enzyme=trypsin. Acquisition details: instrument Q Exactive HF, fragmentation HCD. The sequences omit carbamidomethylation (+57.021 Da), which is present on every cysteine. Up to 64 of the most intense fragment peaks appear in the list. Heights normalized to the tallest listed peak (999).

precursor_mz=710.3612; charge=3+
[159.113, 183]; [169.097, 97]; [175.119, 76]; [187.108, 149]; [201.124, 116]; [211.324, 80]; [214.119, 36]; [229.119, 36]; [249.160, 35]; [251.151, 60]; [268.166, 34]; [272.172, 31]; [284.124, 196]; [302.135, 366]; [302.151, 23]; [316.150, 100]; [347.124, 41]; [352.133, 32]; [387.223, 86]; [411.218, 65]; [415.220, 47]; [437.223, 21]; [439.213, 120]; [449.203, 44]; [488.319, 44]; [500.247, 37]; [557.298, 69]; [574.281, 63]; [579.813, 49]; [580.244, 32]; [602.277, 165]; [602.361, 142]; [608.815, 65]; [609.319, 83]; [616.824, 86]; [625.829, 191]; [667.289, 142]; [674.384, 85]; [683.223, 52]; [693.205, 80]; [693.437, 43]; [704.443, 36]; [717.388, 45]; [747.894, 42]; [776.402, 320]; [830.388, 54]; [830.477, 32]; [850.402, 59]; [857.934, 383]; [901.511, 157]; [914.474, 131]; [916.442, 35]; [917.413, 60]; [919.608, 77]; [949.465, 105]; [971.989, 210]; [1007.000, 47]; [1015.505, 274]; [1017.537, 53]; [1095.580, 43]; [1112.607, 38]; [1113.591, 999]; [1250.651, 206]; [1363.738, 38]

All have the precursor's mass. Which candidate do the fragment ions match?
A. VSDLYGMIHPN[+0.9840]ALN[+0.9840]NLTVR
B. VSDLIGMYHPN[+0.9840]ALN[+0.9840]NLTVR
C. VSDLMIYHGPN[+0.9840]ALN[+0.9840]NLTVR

Option A, VSDLYGMIHPN[+0.9840]ALN[+0.9840]NLTVR.

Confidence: 0.95
Matched peaks: {"175.12": "y1+", "488.32": "y4+", "602.36": "y5+", "717.39": "y6+", "830.48": "y7+", "901.51": "y8+", "1113.59": "y10+", "557.30": "y10++", "1250.65": "y11+", "625.83": "y11++", "1363.74": "y12+", "747.89": "y13++", "776.40": "y14++", "857.93": "y15++", "914.47": "y16++", "971.99": "y17++", "1015.51": "y18++", "187.11": "b2+", "302.14": "b3+", "415.22": "b4+", "1095.58": "y10-H2O+", "616.82": "y11-H2O++", "1007.00": "y18-NH3++", "169.10": "b2-H2O+", "284.12": "b3-H2O+", "159.11": "a2+", "387.22": "a4+", "201.12": "int(TV)", "229.12": "int(DL)", "251.15": "int(IH)", "302.15": "int(GMI)", "316.15": "int(SDL)", "352.13": "int(YGM)", "439.21": "int(GMIH)", "449.20": "int(DLYG)"}